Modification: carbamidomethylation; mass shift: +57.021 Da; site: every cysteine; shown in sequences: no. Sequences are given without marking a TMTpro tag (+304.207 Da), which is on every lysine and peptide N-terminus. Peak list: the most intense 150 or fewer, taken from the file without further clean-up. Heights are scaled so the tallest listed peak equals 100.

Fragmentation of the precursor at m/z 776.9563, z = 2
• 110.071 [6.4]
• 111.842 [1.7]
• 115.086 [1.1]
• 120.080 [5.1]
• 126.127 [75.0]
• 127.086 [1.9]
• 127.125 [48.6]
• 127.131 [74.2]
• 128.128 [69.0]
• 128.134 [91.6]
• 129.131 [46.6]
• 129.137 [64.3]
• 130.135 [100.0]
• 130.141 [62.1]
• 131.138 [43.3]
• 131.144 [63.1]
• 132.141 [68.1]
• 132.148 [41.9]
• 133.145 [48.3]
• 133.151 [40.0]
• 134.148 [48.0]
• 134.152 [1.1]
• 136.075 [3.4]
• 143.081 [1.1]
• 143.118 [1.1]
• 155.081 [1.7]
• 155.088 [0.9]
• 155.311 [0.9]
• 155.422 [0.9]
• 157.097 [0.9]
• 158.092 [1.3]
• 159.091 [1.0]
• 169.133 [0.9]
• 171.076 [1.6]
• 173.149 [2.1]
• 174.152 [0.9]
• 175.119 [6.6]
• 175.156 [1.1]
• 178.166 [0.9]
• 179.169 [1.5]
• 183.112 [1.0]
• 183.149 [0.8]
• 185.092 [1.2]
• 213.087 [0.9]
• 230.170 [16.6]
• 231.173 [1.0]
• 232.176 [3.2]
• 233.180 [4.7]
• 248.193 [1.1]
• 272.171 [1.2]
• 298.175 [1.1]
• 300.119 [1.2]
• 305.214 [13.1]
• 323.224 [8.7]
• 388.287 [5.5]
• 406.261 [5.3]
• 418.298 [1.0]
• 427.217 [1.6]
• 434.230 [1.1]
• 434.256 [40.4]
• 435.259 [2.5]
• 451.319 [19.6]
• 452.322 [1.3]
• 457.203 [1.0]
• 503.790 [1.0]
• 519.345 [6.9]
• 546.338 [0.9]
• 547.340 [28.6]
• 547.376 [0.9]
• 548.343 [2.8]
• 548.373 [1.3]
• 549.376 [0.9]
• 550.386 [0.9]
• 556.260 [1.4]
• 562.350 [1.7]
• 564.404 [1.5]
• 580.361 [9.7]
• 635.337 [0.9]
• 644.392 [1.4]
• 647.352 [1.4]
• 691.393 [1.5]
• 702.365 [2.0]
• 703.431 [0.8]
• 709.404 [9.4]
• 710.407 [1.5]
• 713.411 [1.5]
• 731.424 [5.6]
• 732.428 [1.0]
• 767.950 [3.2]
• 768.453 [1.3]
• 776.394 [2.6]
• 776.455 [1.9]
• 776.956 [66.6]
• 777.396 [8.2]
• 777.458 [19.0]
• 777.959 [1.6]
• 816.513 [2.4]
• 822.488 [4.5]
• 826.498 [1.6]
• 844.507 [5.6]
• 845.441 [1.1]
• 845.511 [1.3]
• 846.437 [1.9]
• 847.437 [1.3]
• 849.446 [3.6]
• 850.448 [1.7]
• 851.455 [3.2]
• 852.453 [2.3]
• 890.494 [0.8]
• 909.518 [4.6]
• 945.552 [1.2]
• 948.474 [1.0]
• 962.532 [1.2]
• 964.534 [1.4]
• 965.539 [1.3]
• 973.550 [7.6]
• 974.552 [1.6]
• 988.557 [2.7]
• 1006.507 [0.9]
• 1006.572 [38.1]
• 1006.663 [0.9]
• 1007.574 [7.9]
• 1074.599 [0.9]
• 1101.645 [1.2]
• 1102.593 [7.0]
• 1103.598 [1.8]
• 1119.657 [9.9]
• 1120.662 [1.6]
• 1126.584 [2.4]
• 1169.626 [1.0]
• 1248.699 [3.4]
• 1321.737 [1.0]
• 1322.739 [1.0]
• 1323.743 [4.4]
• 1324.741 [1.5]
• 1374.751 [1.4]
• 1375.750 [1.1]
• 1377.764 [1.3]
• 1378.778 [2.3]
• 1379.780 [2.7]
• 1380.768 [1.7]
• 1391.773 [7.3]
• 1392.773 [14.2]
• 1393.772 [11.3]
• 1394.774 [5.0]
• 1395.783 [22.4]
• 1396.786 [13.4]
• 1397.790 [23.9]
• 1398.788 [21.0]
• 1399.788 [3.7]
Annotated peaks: 126.127 [reporter ion], 127.125 [reporter ion], 127.131 [reporter ion], 128.128 [reporter ion], 128.134 [reporter ion], 129.131 [reporter ion], 129.137 [reporter ion], 130.135 [reporter ion], 130.141 [reporter ion], 131.138 [reporter ion], 131.144 [reporter ion], 132.141 [reporter ion], 132.148 [reporter ion], 133.145 [reporter ion], 133.151 [reporter ion], 134.148 [reporter ion], 134.152 [reporter ion], 157.097 [internal PS-CO], 185.092 [internal PS], 298.175 [internal LPS], 305.214 [tag ion], 406.261 [a1], 427.217 [internal PSLE], 434.256 [b1], 435.259 [b1+i], 451.319 [y1], 452.322 [y1+i], 503.790 [y6^2], 519.345 [a2], 547.340 [b2], 548.343 [b2+i], 556.260 [internal PSLEQ[Deamidated]], 562.350 [y2-H2O], 580.361 [y2], 644.392 [b3], 691.393 [y3-H2O], 703.431 [a4], 709.404 [y3], 710.407 [y3+i], 713.411 [b4-H2O], 731.424 [b4], 732.428 [b4+i], 767.950 [precursor-H2O^2], 768.453 [precursor-H2O^2+i], 776.956 [precursor^2], 777.458 [precursor^2+i], 777.959 [precursor^2+2i], 816.513 [a5], 822.488 [y4], 826.498 [b5-H2O], 844.507 [b5], 845.511 [b5+i], 909.518 [y5], 945.552 [a6], 973.550 [b6], 974.552 [b6+i], 988.557 [y6-H2O], 1006.572 [y6], 1007.574 [y6+i], 1074.599 [a7], 1101.645 [y7-H2O], 1102.593 [b7], 1103.598 [b7+i], 1119.657 [y7], 1120.662 [y7+i]
What it could be:
1. ELPSLEQ[Deamidated]K, probability 99%
Modifications: deamidation on Q7
Error: -1.6 ppm
Cleavages seen: 7 of 7
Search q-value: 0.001
Protein's organism: Homo sapiens
Measured neutral mass: 1551.898 Da
Residues whose order the peaks leave open: none

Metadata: Sample from Homo sapiens. Protease used: trypsin. Spectra were recorded on Orbitrap Exploris 480 using HCD fragmentation.